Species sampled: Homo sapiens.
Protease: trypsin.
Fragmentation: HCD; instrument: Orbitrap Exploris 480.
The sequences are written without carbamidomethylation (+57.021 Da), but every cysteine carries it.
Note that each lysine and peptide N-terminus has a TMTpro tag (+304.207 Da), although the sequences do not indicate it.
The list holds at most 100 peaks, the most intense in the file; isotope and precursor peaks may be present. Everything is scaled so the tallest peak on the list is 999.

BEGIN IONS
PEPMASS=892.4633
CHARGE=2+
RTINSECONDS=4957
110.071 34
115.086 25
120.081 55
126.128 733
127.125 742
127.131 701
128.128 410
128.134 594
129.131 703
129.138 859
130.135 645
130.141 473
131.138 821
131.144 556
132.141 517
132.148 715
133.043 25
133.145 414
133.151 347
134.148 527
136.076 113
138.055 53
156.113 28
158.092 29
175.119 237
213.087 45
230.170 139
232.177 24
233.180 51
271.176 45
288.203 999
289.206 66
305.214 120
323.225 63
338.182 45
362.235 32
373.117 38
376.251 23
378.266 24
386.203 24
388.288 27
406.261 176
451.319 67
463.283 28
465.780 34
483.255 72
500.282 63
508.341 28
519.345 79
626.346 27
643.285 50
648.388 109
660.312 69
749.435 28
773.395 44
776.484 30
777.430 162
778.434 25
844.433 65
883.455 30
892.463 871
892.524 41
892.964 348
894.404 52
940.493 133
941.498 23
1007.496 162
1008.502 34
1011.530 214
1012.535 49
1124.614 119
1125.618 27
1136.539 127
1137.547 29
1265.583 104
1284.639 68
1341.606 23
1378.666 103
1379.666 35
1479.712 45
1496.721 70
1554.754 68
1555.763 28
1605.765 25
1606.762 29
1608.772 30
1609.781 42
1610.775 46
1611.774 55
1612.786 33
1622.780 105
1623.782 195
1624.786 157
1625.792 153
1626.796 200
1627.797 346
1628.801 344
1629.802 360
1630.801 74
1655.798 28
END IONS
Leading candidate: TIEEYAICPDLR [confident]
Formula: C72[13C]7H127N17[15N]2O25S | Calculated monoisotopic mass: 1782.9147 Da | Intensity explained: 82% | Bond coverage: 10 of 11 | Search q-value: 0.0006 | Protein's organism: Homo sapiens | Neutral mass: 1782.912 Da | Order not fixed by the main ion series: P9-D10
Fragment matches:
126.13  reporter
127.13  reporter
127.13  reporter
128.13  reporter
128.13  reporter
129.13  reporter
129.14  reporter
130.14  reporter
130.14  reporter
131.14  reporter
131.14  reporter
132.14  reporter
132.15  reporter
133.04  imm. C(cam)
133.15  reporter
133.15  reporter
134.15  reporter
136.08  imm. Y
158.09  y_1-NH3
175.12  y_1
213.09  internal-PD
271.18  y_2-NH3
288.20  y_2
289.21  y_2 isotope
305.21  whole tag
373.12  internal-CPD
378.27  a_1
386.20  y_3-NH3
406.26  b_1
483.26  y_4-NH3
500.28  y_4
519.35  b_2
643.29  y_5-NH3
648.39  b_3
660.31  y_5
749.44  a_4
773.40  y_6
777.43  b_4
778.43  b_4 isotope
844.43  y_7
883.46  precursor-H2O++
892.46  precursor++
892.96  precursor++ isotope
940.49  b_5
941.50  b_5 isotope
1007.50  y_8
1008.50  y_8 isotope
1011.53  b_6
1012.54  b_6 isotope
1124.61  b_7
1125.62  b_7 isotope
1136.54  y_9
1137.55  y_9 isotope
1265.58  y_10
1284.64  b_8
1378.67  y_11
1379.67  y_11 isotope
1496.72  b_10